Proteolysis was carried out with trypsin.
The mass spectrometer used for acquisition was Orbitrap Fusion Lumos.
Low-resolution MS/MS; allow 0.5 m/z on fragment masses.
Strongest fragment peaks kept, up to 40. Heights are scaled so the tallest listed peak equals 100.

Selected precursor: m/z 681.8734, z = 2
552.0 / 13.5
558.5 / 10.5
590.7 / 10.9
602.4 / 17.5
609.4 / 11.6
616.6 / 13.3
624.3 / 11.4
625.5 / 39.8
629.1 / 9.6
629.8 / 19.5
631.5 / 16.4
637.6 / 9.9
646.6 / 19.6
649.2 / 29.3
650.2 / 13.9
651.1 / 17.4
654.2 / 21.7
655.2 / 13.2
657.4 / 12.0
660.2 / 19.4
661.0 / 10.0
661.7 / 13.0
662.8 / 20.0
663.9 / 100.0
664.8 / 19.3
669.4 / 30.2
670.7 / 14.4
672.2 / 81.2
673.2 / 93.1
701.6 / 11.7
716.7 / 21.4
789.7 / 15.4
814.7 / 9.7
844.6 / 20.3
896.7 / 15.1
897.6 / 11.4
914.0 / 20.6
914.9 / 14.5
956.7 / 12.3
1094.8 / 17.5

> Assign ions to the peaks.
y(5): 558.5
y(6): 629.8
y(7): 716.7
y(8): 844.6
y(10)^2+: 552.0
y(11)^2+: 625.5
p-H2O^2+: 673.2

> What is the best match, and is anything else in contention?
LFEEQSAAALKR
Estimated confidence: 99%
Close rivals: none close

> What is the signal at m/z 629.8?
The ion observed at m/z 629.8 is y(6). It represents the last 6 residues (AAALKR), charge 1+.

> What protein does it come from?
Uncharacterized protein (SELMODRAFT_437723, D8QP52), residues 163 to 174 (shared; other genes: 1).

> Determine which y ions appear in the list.
y5, y6, y7, y8, y10 and y11.

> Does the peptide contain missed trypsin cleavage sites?
Missed sites: 1, after K11.